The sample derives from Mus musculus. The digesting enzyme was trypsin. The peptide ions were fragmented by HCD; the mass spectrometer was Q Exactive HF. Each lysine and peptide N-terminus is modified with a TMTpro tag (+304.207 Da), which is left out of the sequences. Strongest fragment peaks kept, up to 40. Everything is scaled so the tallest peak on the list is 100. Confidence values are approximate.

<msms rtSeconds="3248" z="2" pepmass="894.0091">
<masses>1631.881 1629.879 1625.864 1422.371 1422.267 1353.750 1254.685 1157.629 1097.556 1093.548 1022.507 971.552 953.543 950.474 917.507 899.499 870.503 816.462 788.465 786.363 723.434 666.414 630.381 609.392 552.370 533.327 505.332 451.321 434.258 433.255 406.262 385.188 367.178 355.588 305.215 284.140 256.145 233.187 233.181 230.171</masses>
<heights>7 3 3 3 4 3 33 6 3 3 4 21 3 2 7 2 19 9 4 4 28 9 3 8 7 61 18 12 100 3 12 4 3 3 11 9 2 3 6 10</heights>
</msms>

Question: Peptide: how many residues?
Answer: Residue count: 11.

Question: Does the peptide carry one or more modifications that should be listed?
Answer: None.

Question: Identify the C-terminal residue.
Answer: The residue is lysine (K).

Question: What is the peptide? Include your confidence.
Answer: EVPWTFGGGTK
Probability: 0.99
Next best: n/a

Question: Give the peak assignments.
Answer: 256.145: internal PW-CO | 284.140: internal PW | 305.215: intact tag | 367.178: internal PWT-H2O | 385.188: internal PWT | 406.262: a1 | 434.258: b1 | 451.321: y1 | 505.332: a2 | 533.327: b2 | 552.370: y2 | 609.392: y3 | 630.381: b3 | 666.414: y4 | 723.434: y5 | 788.465: a4 | 816.462: b4 | 870.503: y6 | 899.499: b5-H2O | 917.507: b5 | 953.543: y7-H2O | 971.552: y7 | 1157.629: y8 | 1254.685: y9 | 1353.750: y10

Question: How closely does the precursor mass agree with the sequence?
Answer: The theoretical value, m/z 894.0028, yields a relative error of +7.0 ppm.

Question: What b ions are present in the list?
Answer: b1, b2, b3, b4 and b5.

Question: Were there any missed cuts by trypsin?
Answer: No missed sites.